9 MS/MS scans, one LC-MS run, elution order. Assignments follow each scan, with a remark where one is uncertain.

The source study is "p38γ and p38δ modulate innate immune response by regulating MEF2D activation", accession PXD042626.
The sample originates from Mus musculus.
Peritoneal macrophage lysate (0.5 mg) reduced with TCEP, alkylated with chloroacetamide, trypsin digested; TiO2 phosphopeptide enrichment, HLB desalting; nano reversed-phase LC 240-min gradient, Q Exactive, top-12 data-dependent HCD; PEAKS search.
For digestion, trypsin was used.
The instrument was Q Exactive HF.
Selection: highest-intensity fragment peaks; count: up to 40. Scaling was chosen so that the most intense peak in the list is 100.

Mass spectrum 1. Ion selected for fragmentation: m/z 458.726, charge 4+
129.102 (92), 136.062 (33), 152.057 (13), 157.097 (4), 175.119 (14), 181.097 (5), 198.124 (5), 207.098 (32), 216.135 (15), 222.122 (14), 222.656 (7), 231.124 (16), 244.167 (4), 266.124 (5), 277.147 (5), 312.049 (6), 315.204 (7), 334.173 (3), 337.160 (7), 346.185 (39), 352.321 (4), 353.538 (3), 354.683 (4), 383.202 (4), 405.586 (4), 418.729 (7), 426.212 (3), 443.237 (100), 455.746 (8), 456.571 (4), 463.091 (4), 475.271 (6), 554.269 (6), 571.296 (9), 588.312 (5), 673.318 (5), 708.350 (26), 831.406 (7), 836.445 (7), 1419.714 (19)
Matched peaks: 175.12 [y1]; 346.19 [y4]; 443.24 [y5]; 222.12 [y5²⁺]; 571.30 [y6]; 708.35 [y7]; 354.68 [y7²⁺]; 836.45 [y8]; 418.73 [y8²⁺]; 475.27 [y9²⁺]; 216.14 [b2]; 315.20 [b3]; 426.21 [y5-NH3]; 554.27 [y6-NH3]; 1419.71 [y14-H3PO4]; 198.12 [b2-H2O]; 129.10 [int. VG-CO]; 157.10 [int. VG]; 266.12 [int. HQ]
Peptide: SKVGS[Phospho]TENIKHQPGGGR [60%]; alternatively SKVGST[Phospho]ENIKHQPGGGR [40%]
Positional isomers that this scan does not fully resolve.
From protein: Microtubule-associated protein 4 (Map4, P27546)
Precursor neutral mass: 1830.875 Da

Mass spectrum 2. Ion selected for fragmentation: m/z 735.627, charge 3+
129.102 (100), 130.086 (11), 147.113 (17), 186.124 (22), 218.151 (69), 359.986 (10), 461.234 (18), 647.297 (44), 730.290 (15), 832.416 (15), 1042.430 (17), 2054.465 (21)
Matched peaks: 147.11 [y1]; 218.15 [y2]; 461.23 [y5]; 647.30 [y7]; 832.42 [y9]; 186.12 [b2]; 129.10 [y1-H2O]; 130.09 [y1-NH3]
Peptide: KGTGDC[Carbamidomethyl]S[Phospho]DEEVDGKADGADAK [50%]; alternatively KGT[Phospho]GDC[Carbamidomethyl]SDEEVDGKADGADAK [40%]
Positional isomers that this scan does not fully resolve.
From protein: Myosin-9 (Myh9, Q8VDD5)
Precursor neutral mass: 2203.859 Da

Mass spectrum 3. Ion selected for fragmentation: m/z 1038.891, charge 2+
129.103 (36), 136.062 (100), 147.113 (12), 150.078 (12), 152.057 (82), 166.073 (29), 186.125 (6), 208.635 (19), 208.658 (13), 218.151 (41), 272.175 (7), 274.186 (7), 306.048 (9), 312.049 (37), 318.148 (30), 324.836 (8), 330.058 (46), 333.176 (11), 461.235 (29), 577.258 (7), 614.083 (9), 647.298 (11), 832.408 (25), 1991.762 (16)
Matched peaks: 147.11 [y1]; 218.15 [y2]; 333.18 [y3]; 461.24 [y5]; 647.30 [y7]; 832.41 [y9]; 129.10 [y1-H2O]
Peptide: GTGDC[Carbamidomethyl]S[Phospho]DEEVDGKADGADAK [70%]; alternatively GT[Phospho]GDC[Carbamidomethyl]SDEEVDGKADGADAK [20%]
Positional isomers that this scan does not fully resolve.
From protein: Myosin-9 (Myh9, Q8VDD5)
Precursor neutral mass: 2075.767 Da

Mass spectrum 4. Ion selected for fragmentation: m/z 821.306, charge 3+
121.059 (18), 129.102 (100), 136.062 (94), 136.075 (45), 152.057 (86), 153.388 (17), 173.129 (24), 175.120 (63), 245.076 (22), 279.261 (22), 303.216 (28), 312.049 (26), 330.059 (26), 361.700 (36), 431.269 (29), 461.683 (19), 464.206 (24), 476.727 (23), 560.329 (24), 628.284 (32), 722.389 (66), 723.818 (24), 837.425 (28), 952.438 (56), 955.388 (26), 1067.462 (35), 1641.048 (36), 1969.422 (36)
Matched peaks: 175.12 [y1]; 303.22 [y2]; 431.27 [y3]; 722.39 [y5]; 361.70 [y5²⁺]; 837.43 [y6]; 952.44 [y7]; 476.73 [y7²⁺]; 1067.46 [y8]; 628.28 [b6-H3PO4]; 245.08 [int. DE]; 136.08 [immonium Y]
Peptide: KSLDS[Phospho]DES[Phospho]EDEDDDYQQKR [40%]; alternatively KS[Phospho]LDSDES[Phospho]EDEDDDYQQKR [40%]; alternatively KS[Phospho]LDS[Phospho]DESEDEDDDYQQKR [10%]
Positional isomers that this scan does not fully resolve.
From protein: 28 kDa heat- and acid-stable phosphoprotein (Pdap1, Q3UHX2)
Precursor neutral mass: 2460.896 Da

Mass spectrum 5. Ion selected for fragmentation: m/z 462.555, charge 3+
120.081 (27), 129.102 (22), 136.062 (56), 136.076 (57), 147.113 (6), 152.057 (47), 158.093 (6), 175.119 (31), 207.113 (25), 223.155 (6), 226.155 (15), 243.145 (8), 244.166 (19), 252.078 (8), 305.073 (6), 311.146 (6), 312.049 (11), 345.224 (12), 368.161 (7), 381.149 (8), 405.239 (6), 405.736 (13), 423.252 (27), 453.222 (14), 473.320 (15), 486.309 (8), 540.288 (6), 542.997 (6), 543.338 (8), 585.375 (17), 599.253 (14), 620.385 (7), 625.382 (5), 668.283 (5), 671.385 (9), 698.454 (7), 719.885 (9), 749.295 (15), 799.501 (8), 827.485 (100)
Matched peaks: 147.11 [y1]; 473.32 [y4]; 620.39 [y5]; 226.16 [b2]; 129.10 [y1-H2O]; 668.28 [b6-H3PO4]; 120.08 [immonium F]
Peptide: KPS[Phospho]DEEFAVRK [90%]
Modified residues: phosphorylation on S3
Share of listed intensity explained: 14%
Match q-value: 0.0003
From protein: Rho guanine nucleotide exchange factor 7 (Arhgef7, Q9ES28)
Precursor neutral mass: 1384.643 Da

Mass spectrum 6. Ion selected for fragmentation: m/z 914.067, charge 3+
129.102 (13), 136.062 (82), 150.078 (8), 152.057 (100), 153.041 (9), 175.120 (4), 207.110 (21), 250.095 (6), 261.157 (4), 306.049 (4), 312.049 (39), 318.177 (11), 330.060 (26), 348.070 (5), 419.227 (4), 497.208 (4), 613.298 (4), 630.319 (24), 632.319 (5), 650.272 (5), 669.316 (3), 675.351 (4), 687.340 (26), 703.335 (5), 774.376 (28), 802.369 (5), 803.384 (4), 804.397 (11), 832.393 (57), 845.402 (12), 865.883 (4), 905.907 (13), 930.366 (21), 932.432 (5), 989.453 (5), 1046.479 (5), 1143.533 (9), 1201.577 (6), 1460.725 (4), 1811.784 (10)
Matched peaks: 261.16 [y3]; 318.18 [y4]; 419.23 [y5]; 630.32 [y8]; 687.34 [y9]; 774.38 [y10]; 845.40 [y11]; 932.43 [y12]; 989.45 [y13]; 1046.48 [y14]; 1143.53 [y15]; 905.91 [y26²⁺]; 930.37 [b8]; 129.10 [y1-H2O]; 613.30 [y8-NH3]; 632.32 [b6-H3PO4]; 832.39 [b8-H3PO4]
Peptide: ARTS[Phospho]SFAEPGGGGGGGGGGPGGSASGPGGTGGGK [35%]; alternatively ARTSS[Phospho]FAEPGGGGGGGGGGPGGSASGPGGTGGGK [35%]; alternatively ART[Phospho]SSFAEPGGGGGGGGGGPGGSASGPGGTGGGK [20%]
Positional isomers that this scan does not fully resolve.
From protein: Glycogen synthase kinase-3 alpha (Gsk3a, Q2NL51)
Precursor neutral mass: 2739.179 Da

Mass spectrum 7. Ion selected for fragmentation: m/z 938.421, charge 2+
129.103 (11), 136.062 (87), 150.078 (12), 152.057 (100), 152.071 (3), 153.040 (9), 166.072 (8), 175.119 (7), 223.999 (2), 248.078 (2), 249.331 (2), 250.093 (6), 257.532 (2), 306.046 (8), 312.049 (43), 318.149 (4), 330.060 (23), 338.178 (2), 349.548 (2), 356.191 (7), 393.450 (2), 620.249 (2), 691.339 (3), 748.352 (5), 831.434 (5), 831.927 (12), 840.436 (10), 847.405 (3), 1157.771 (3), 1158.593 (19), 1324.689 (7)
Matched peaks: 175.12 [y1]; 691.34 [y6]; 748.35 [y7]; 1158.59 [y11]; 1324.69 [y13-H3PO4]; 356.19 [b4-H3PO4]; 620.25 [b6-H3PO4]
Peptide: KASS[Phospho]PS[Phospho]PLTVGTAESQR [75%]; alternatively KAS[Phospho]SPS[Phospho]PLTVGTAESQR [15%]
Positional isomers that this scan does not fully resolve.
From protein: mRNA-decapping enzyme 1A (Dcp1a, Q91YD3)
Precursor neutral mass: 1874.827 Da

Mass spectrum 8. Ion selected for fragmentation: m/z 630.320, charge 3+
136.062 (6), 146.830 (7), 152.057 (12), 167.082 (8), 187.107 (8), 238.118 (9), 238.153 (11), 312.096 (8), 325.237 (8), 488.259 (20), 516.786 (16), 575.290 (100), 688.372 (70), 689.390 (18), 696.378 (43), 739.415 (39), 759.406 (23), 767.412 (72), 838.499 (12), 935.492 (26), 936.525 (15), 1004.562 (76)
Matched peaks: 488.26 [y5]; 575.29 [y6]; 688.37 [y7]; 759.41 [y8]; 696.38 [b8]; 767.41 [b9]; 935.49 [b11-H3PO4]; 516.79 [b12-H3PO4²⁺]; 739.42 [a9]
Peptide: RPAGGSLGAVS[Phospho]PALSGGQAR [90%]
Modified residues: phosphorylation on S11
Share of listed intensity explained: 68%
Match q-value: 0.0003
From protein: Ras-related protein Rab-12 (Rab12, P35283)
Precursor neutral mass: 1887.938 Da

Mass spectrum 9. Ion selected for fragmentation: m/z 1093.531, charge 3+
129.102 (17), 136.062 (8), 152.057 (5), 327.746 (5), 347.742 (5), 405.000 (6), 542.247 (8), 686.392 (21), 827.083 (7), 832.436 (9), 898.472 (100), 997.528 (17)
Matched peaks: 686.39 [y7]; 898.47 [y9]; 997.53 [y10]; 542.25 [int. PESLD]
Peptide: [Gln->pyro-Glu]-QQSTGSDRLSQT[Phospho]PESLDFLKVPDQGVAGVR [20%]; alternatively [Gln->pyro-Glu]-QQSTGS[Phospho]DRLSQTPESLDFLKVPDQGVAGVR [10%]; alternatively [Gln->pyro-Glu]-QQSTGSDRLS[Phospho]QTPESLDFLKVPDQGVAGVR [10%]; alternatively [Gln->pyro-Glu]-QQS[Phospho]TGSDRLSQTPESLDFLKVPDQGVAGVR [10%]
Positional isomers that this scan does not fully resolve.
Precursor neutral mass: 3277.571 Da